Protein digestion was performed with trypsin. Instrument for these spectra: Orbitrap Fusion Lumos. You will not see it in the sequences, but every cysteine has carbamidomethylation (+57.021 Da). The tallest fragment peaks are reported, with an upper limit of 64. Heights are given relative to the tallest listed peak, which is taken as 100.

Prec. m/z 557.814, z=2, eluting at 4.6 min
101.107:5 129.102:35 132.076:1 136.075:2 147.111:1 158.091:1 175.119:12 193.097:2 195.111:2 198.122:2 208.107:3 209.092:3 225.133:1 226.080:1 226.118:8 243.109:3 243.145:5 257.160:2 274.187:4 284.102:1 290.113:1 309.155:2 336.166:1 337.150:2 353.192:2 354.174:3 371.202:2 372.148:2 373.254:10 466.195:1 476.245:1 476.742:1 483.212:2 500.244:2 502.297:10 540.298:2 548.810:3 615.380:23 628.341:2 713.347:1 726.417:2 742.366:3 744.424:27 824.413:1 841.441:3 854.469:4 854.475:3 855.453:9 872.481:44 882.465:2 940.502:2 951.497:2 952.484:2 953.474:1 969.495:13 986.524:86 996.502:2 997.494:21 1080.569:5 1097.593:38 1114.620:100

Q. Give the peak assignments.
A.
- y1, 175.119
- y2, 274.187
- y3, 373.254
- y4, 502.297
- y5, 615.380
- y6, 744.424
- y7, 872.481
- y8, 986.524
- b2, 243.145
- b3, 371.202
- b4, 500.244
- b6, 742.366
- b7, 841.441
- b8, 940.502
- y1-NH3, 158.091
- y2-NH3, 257.160
- y6-H2O, 726.417
- y7-H2O, 854.475
- y7-NH3, 855.453
- y8-NH3, 969.495
- b2-H2O, 225.133
- b2-NH3, 226.118
- b3-H2O, 353.192
- b3-NH3, 354.174
- b7-NH3, 824.413
- a1, 101.107
- prec-H2O++, 548.810
- prec, 1114.620
- int(NQ), 243.109
- int(NQE), 372.148

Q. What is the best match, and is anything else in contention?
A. KNQELEVVR
Confidence: almost certain, 99%